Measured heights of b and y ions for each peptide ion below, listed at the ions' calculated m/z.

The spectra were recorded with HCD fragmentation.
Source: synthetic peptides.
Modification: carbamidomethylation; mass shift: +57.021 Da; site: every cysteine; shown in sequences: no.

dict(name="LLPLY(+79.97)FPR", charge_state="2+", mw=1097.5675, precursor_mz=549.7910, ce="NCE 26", mass=np.array([227.175,436.707,493.249,662.270,775.354,872.407]), y=np.array([4.0,100.0,1.0,4.0,3.0,17.0]), label=["b2","y6(2+)","y7(2+)","y4","y5","y6"])

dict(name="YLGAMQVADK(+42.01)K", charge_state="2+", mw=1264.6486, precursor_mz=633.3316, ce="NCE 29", mass=np.array([147.113,277.155,317.218,334.176,405.213,431.229,432.245,495.258,503.282,536.254,551.800,602.351,664.312,730.409,763.381,861.450,932.487,949.445,989.508,1102.593]), y=np.array([4.0,28.0,27.0,24.0,9.0,3.0,13.0,2.0,26.0,2.0,7.0,22.0,2.0,17.0,2.0,30.0,10.0,1.0,100.0,7.0]), label=["y1","b2","y2","b3","b4","y7(2+)","y3","y9(2+)","y4","b5","y10(2+)","y5","b6","y6","b7","y7","y8","b9","y9","y10"])

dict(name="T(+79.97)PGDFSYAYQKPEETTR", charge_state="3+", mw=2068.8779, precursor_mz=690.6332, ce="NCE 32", mass=np.array([175.119,318.153,366.680,377.214,430.727,506.257,576.288,611.807,635.299,693.338,732.352,736.854,810.389,860.447,867.902,896.413,944.939,988.506,1151.569,1222.606]), y=np.array([11.0,3.0,8.0,4.0,6.0,6.0,5.0,6.0,5.0,11.0,100.0,11.0,13.0,25.0,15.0,21.0,21.0,16.0,12.0,8.0]), label=["y1","y5(2+)","y6(2+)","y3","y7(2+)","y4","y9(2+)","y10(2+)","y5","y11(2+)","y6","y12(2+)","y13(2+)","y7","y14(2+)","y15(2+)","y16(2+)","y8","y9","y10"])

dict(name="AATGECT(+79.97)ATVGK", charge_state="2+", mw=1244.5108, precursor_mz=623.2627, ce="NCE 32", mass=np.array([143.081,147.113,204.134,244.129,301.151,303.203,404.250,408.670,430.193,473.191,475.287,501.702,552.226,587.744,656.302,816.332,945.375,1002.396,1103.444,1174.481]), y=np.array([52.0,21.0,100.0,28.0,4.0,49.0,40.0,9.0,7.0,9.0,28.0,12.0,68.0,4.0,7.0,42.0,15.0,82.0,42.0,3.0]), label=["b2","y1","y2","b3","b4","y3","y4","y7(2+)","b5","y8(2+)","y5","y9(2+)","y10(2+)","y11(2+)","y6","y7","y8","y9","y10","y11"])

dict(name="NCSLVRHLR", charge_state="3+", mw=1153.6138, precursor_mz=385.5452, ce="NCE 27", mass=np.array([175.119,213.135,275.081,288.203,291.185,340.719,397.261,425.262,440.777,520.793]), y=np.array([10.0,2.0,5.0,3.0,12.0,23.0,42.0,6.0,100.0,57.0]), label=["y1","y3(2+)","b2","y2","y4(2+)","y5(2+)","y6(2+)","y3","y7(2+)","y8(2+)"])